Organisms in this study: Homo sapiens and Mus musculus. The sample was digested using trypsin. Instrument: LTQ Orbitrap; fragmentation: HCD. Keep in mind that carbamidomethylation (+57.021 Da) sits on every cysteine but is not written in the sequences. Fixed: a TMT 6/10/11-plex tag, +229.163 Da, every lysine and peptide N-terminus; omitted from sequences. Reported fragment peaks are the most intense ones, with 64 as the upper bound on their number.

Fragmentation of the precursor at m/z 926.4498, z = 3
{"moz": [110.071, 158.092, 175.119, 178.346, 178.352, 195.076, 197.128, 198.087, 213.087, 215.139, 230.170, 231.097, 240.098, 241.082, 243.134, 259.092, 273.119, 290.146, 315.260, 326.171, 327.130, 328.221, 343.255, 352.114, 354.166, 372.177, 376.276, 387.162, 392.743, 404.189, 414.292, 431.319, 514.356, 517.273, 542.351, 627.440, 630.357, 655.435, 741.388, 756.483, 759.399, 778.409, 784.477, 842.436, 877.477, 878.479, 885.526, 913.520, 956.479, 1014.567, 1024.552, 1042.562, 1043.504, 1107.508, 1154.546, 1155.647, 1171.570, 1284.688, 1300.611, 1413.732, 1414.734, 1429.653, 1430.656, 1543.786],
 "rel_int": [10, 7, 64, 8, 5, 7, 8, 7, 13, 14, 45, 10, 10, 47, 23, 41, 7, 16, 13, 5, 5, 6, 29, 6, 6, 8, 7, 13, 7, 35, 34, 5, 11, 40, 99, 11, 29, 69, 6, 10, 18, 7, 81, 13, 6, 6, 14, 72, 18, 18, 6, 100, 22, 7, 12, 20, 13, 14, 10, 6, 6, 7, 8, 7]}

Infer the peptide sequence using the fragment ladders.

In neutral form, the 3+ precursor at m/z 926.4498 has a mass of 2776.328 Da.

y series, reading in from the C-terminus, initial value water plus a proton (19.018):
y1 175.119: +156.101 = R
y2 290.146: +115.027 = D
y3 404.189: +114.043 = N
y4 517.273: +113.084 = L/I
y5 630.357: +113.084 = L/I
y6 759.399: +129.042 = E
y? 1107.508: +348.109 = a gap that this step does not resolve
Subtracting the last y ion from MH+: 1669.83 = a gap that this step does not resolve

b ions: N-terminus first, starting mass one proton (1.007):
b1 343.255: +342.248 = L/I with the terminal +229.16
b2 414.292: +71.037 = A
b3 542.351: +128.059 = Q
b4 655.435: +113.084 = L/I
b5 784.477: +129.042 = E
b6 913.520: +129.043 = E
b7 1042.562: +129.042 = E
b8 1155.647: +113.085 = L/I
b9 1284.688: +129.041 = E
b10 1413.732: +129.044 = E

b 1413.732 plus y 1107.508 differs from the neutral mass plus two protons by 257.10 = tentatively A + W, or C(+57.02) + P, or E + Q, order unknown

What the steps support is LAQLEEELEE{257.10}{348.109}ELLNDR; they leave the rest open. L is written for L/I.

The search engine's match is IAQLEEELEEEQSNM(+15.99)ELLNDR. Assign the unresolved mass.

Gap 257.10 -> EQ (257.101)
Gap 348.109 -> SNM(+15.99) (348.110)
Peptide mass: 2776.328 Da (calculated).

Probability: 99%
Interpreted peaks: 175.12 y1, 290.15 y2, 404.19 y3, 517.27 y4, 630.36 y5, 759.40 y6, 1107.51 y9, 343.26 b1, 414.29 b2, 542.35 b3, 655.44 b4, 784.48 b5, 913.52 b6, 1042.56 b7, 1155.65 b8, 1284.69 b9, 1413.73 b10, 158.09 y1-NH3, 273.12 y2-NH3, 387.16 y3-NH3, 741.39 y6-H2O, 842.44 y7-CH4SO, 956.48 y8-CH4SO, 1171.57 y10-CH4SO, 1300.61 y11-CH4SO, 1429.65 y12-CH4SO, 1024.55 b7-H2O, 315.26 a1, 514.36 a3, 627.44 a4, 756.48 a5, 885.53 a6, 1014.57 a7, 215.14 internal LE-CO, 231.10 internal EE-CO, 241.08 internal EE-H2O, 243.13 internal LE, 259.09 internal EE, 354.17 internal LEE-H2O, 372.18 internal LEE, 230.17 intact tag, 1414.73 b10 M+1, 1430.66 y12-CH4SO M+1